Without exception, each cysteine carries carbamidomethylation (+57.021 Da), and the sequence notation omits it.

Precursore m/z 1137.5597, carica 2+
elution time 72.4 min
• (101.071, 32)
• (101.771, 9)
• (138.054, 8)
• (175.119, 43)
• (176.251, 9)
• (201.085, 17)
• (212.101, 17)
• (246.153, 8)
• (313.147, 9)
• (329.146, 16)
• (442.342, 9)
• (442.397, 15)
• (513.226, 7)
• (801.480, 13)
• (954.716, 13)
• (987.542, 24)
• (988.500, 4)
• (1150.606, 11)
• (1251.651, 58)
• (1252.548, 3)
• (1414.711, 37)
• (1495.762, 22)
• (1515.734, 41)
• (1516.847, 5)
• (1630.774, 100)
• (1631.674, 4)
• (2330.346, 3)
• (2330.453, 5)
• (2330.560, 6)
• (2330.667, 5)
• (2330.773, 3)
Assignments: 175.119: y1; 246.153: y2; 801.480: y7; 987.542: y9; 1150.606: y10; 1251.651: y11; 1414.711: y12; 1630.774: y14; 201.085: b2; 329.146: b3; 513.226: b5-H2O; 101.071: imm. Q
Putative IDs:
- AEQTTIDTYTYGELVETIAR - near certain
Molecular formula: C99H156N24O37
Explained intensity: 66%
Backbone bonds with an ion: 10 of 19
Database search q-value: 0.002
Observed mass: 2273.105 Da
Cleavage: one end was not made by the enzyme
Order not shown by the fragments: A1-E2, T4-I6, D7-T8, G12-E13, L14-I18

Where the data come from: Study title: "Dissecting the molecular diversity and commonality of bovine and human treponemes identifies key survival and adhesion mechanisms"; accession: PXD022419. Protein cleavage by trypsin. MS instrument: Q Exactive.